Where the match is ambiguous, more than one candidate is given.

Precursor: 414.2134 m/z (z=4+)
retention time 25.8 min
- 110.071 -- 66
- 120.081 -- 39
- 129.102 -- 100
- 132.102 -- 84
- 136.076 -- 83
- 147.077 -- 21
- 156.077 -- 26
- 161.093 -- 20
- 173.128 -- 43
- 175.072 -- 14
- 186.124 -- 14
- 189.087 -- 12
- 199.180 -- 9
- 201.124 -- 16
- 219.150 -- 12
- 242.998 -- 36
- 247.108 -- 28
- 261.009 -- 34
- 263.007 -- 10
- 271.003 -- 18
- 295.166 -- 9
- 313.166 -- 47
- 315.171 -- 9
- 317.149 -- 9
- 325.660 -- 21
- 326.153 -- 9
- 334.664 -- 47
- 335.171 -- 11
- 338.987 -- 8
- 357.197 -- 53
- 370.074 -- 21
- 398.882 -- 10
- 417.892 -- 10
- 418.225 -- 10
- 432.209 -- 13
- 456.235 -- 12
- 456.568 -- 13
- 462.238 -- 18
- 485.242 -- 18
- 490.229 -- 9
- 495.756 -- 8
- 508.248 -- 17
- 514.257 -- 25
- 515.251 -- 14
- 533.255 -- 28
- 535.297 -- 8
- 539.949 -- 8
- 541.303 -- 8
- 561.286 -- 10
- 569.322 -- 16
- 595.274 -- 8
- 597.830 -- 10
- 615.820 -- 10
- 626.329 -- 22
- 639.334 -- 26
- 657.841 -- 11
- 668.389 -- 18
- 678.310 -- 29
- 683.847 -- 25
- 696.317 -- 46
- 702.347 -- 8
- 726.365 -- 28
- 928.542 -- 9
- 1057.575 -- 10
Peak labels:
y1: 156.077
y4: 569.322
y5: 668.389
y7: 928.542
y8: 1057.575
y9^2+: 597.830
y9^3+: 398.882
y10^2+: 626.329
y10^3+: 417.892
y11^2+: 683.847
y11^3+: 456.235
y12^3+: 485.242
y13^3+: 514.257
b2: 201.124
a2: 173.128
imm H: 110.071
imm F: 120.081
y10^3+ M+1: 418.225
y11^3+ M+1: 456.568
Match: ISSDGHEFIVKREH
Probability correct: 0.99
PTMs: none
Calculated mass: 1652.8271 Da
Error: -1.6 ppm
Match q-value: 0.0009
Protein: Elongin-C (ELOC, Q15369)
Location: 22-35
Protein's organism: Homo sapiens
Neutral mass: 1652.824 Da

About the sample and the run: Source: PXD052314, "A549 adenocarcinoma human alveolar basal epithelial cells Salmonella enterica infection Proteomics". The study's record names Escherichia coli and Homo sapiens. Experimental condition: strain: A549; material: cells. Protease treatment was omitted before the peptides were measured. For these measurements the instrument was Orbitrap Exploris 480 and fragmentation was done by HCD.